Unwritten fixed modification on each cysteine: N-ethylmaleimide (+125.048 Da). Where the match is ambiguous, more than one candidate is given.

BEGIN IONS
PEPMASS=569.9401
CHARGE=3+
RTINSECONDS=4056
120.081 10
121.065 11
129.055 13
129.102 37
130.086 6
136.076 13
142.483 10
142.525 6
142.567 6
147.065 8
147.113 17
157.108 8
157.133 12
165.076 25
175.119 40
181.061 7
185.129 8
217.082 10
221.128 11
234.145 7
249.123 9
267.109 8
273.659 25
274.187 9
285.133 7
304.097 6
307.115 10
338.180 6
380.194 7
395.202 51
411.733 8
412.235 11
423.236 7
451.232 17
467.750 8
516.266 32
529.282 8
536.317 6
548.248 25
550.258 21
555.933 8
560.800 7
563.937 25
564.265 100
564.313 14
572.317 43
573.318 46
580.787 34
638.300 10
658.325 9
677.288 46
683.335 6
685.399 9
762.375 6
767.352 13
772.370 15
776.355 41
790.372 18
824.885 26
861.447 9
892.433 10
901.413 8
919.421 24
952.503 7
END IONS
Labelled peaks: 175.119 is y1, 273.659 is y4^2+, 338.180 is y5^2+, 395.202 is y6^2+, 516.266 is y8^2+, 580.787 is y9^2+, 638.300 is y10^2+, 776.355 is y12^2+, 548.248 is b4, 677.288 is b5, 790.372 is b6, 919.421 is b7, 767.352 is b12^2+, 157.108 is y1-18, 529.282 is y4-17, 658.325 is y5-17, 772.370 is b6-18, 901.413 is b7-18, 762.375 is a6, 563.937 is precursor-18^3+, 564.265 is precursor-17^3+, 217.082 is internal-ES, 120.081 is immonium F
Match: RFEDEIENESQRR
Confidence: 99%
Not ruled out: n/a
Formula: C69H110N24O27 | Calculated mass: 1706.7972 Da | Precursor error: +0.7 ppm | From protein: Structural maintenance of chromosomes protein (SMC1, Q9VCD8) | Organism: Drosophila melanogaster

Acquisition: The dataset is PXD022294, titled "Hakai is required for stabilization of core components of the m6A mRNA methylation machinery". Biological source: Drosophila melanogaster. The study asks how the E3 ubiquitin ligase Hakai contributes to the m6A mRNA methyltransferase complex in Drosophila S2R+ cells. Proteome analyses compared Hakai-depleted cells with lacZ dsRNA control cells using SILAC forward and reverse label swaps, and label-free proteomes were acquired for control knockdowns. Experimental condition: strain: S2R+; material: cells; genotype: control knockdown (lacZ dsRNA). Proteolysis was carried out with trypsin. Instrument = Q Exactive Plus; fragmentation = HCD.